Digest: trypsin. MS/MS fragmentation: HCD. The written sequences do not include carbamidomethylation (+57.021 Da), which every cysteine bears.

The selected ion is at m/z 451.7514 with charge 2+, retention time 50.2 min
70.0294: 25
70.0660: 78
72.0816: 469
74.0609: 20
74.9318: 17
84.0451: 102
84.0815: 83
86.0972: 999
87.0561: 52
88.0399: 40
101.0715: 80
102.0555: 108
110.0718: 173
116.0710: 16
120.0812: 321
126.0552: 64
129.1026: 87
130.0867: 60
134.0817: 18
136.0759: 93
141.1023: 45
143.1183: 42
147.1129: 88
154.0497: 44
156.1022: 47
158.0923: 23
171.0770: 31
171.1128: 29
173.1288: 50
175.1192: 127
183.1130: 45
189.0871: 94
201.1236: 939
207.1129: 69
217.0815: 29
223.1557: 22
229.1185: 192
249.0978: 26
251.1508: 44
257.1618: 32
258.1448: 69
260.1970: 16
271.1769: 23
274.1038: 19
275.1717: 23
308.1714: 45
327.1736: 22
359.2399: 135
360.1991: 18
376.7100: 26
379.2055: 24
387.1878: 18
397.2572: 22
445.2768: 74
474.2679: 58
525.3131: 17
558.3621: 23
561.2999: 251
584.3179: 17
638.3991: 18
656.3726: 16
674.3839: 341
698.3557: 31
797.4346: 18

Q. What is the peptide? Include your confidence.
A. DILSDALR
Reliability: very high, 99%

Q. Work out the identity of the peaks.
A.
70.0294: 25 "?"
70.0660: 78 "?"
72.0816: 469 "?"
74.0609: 20 "?"
74.9318: 17 "?"
84.0451: 102 "?"
84.0815: 83 "?"
86.0972: 999 "imm L/I"
87.0561: 52 "?"
88.0399: 40 "a1"
101.0715: 80 "?"
102.0555: 108 "?"
110.0718: 173 "?"
116.0710: 16 "?"
120.0812: 321 "?"
126.0552: 64 "?"
129.1026: 87 "?"
130.0867: 60 "?"
134.0817: 18 "?"
136.0759: 93 "?"
141.1023: 45 "?"
143.1183: 42 "?"
147.1129: 88 "?"
154.0497: 44 "?"
156.1022: 47 "?"
158.0923: 23 "y1-NH3"
171.0770: 31 "?"
171.1128: 29 "?"
173.1288: 50 "?"
175.1192: 127 "y1"
183.1130: 45 "?"
189.0871: 94 "?"
201.1236: 939 "a2"
207.1129: 69 "?"
217.0815: 29 "?"
223.1557: 22 "?"
229.1185: 192 "b2"
249.0978: 26 "?"
251.1508: 44 "?"
257.1618: 32 "?"
258.1448: 69 "?"
260.1970: 16 "?"
271.1769: 23 "y2-NH3"
274.1038: 19 "internal-SDA"
275.1717: 23 "?"
308.1714: 45 "?"
327.1736: 22 "?"
359.2399: 135 "y3"
360.1991: 18 "?"
376.7100: 26 "?"
379.2055: 24 "?"
387.1878: 18 "internal-LSDA"
397.2572: 22 "?"
445.2768: 74 "?"
474.2679: 58 "y4"
525.3131: 17 "?"
558.3621: 23 "?"
561.2999: 251 "y5"
584.3179: 17 "?"
638.3991: 18 "?"
656.3726: 16 "y6-H2O"
674.3839: 341 "y6"
698.3557: 31 "?"
797.4346: 18 "?"

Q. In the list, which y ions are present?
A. y1, y3, y4, y5 and y6.